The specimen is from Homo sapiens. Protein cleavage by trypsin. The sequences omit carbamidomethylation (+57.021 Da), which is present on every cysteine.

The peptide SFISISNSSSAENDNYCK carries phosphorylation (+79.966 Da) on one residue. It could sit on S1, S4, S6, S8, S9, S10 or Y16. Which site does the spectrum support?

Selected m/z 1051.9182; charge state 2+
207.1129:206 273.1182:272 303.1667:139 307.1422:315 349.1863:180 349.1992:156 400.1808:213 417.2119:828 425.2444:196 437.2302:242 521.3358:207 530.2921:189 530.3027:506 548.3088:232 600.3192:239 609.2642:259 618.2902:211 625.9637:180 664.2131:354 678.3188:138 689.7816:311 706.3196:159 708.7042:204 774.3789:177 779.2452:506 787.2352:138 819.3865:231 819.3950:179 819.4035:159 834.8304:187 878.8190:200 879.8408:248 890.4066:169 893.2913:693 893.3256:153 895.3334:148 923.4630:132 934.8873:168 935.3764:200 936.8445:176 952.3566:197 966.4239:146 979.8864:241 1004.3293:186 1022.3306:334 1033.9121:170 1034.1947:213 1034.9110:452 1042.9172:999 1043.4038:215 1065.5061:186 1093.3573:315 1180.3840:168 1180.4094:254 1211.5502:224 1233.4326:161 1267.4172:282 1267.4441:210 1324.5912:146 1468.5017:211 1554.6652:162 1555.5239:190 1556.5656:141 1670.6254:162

With the modification at Y16, the peptide reads SFISISNSSSAENDNY(ph)CK. When tested against y(4) at 664.2131, y(5) at 779.2452 and y(6) at 893.2913, the placement at Y16 holds and the placement at S10 does not. It is Y16, and not S9, that fits y(4) at 664.2131, y(5) at 779.2452 and y(6) at 893.2913. The evidence from y(4) at 664.2131, y(5) at 779.2452 and y(6) at 893.2913 fits Y16 and not S8.

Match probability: 99%
Fragment matches: [(1042.9172, "prec-H2O 2+"), (417.2119, "b(4)-H2O"), (893.2913, "y(6)"), (779.2452, "y(5)"), (664.2131, "y(4)"), (1022.3306, "y(7)"), (307.1422, "y(2)"), (1093.3573, "y(8)"), (1267.4172, "y(10)"), (1180.4094, "y(9)"), (548.3088, "b(5)"), (819.3865, "b(8)-NH3"), (1043.4038, "prec-NH3 2+"), (1468.5017, "y(12)"), (207.1129, "a(2)"), (1555.5239, "y(13)"), (530.2921, "b(5)-H2O"), (834.8304, "y(14) 2+"), (1004.3293, "y(7)-H2O"), (934.8873, "y(16) 2+"), (1324.5912, "b(13)"), (923.4630, "b(9)")]